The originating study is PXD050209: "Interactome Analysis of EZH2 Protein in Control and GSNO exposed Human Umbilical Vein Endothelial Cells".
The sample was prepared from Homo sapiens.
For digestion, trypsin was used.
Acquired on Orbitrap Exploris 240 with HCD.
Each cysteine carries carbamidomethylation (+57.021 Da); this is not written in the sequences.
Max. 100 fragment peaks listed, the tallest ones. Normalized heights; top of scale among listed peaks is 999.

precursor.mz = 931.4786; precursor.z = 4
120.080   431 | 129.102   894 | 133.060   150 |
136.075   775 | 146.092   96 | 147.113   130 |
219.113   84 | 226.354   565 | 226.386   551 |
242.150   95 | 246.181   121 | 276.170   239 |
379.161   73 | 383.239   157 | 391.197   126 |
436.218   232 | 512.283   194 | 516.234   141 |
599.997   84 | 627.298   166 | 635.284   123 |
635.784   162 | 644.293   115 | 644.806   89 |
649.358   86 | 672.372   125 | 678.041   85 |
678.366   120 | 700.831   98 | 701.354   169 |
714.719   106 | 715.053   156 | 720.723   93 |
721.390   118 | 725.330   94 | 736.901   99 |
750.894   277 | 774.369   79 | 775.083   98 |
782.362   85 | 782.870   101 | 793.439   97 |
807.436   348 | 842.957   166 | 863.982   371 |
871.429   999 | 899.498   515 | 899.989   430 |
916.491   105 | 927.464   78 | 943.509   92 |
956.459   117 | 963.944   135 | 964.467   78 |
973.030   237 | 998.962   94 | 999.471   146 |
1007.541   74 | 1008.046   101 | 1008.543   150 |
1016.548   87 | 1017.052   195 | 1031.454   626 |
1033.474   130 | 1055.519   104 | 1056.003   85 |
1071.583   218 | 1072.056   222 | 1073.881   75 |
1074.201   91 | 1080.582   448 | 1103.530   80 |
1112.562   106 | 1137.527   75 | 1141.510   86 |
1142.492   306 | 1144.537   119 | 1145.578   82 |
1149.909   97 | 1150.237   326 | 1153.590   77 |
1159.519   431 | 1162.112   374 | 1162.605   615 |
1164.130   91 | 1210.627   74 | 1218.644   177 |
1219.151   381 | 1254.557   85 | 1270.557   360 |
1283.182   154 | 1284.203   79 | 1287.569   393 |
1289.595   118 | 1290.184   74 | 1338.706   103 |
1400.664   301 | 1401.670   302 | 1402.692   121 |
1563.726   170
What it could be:
* FKDLGEEHFKGLVLIAFSQYLQQCPFDEHVK (good, 90%)
Modifications: only the fixed ones
Calculated mass: 3721.8603 Da
Error: +6.7 ppm
Intensity explained: 75%
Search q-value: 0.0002
Protein: Albumin (ALB, P02769)
Protein's organism: Bos taurus
Neutral mass: 3721.885 Da
Interpreted peaks: 147.113 y1 | 246.181 y2 | 383.239 y3 | 512.283 y4 | 627.298 y5 | 774.369 y6 | 871.429 y7 | 436.218 y7++ | 1031.454 y8 | 516.234 y8++ | 1159.519 y9 | 1287.569 y10 | 644.293 y10++ | 1400.664 y11 | 700.831 y11++ | 1563.726 y12 | 782.362 y12++ | 998.962 y16++ | 1055.519 y17++ | 1073.881 y27+++ | 1149.909 y29+++ | 276.170 b2 | 391.197 b3 | 956.459 b8 | 1103.530 b9 | 701.354 b12++ | 750.894 b13++ | 807.436 b14++ | 863.982 b15++ | 899.498 b16++ | 599.997 b16+++ | 973.030 b17++ | 1016.548 b18++ | 678.041 b18+++ | 1080.582 b19++ | 720.723 b19+++ | 1162.112 b20++ | 775.083 b20+++ | 1218.644 b21++ | 129.102 y1-H2O | 1141.510 y9-H2O | 1142.492 y9-NH3 | 1270.557 y10-NH3 | 635.284 y10-H2O++ | 635.784 y10-NH3++ | 1007.541 b18-H2O++ | 1008.046 b18-NH3++ | 1071.583 b19-H2O++ | 1072.056 b19-NH3++ | 1153.590 b20-NH3++ | 219.113 internal AF | 242.150 internal LQ | 379.161 internal SQY | 120.080 imm(F) | 136.075 imm(Y) | 782.870 y12++ isotope | 999.471 y16++ isotope | 1008.543 b18-NH3++ isotope | 1017.052 b18++ isotope | 1150.237 y29+++ isotope | 1162.605 b20++ isotope | 1219.151 b21++ isotope | 1401.670 y11 isotope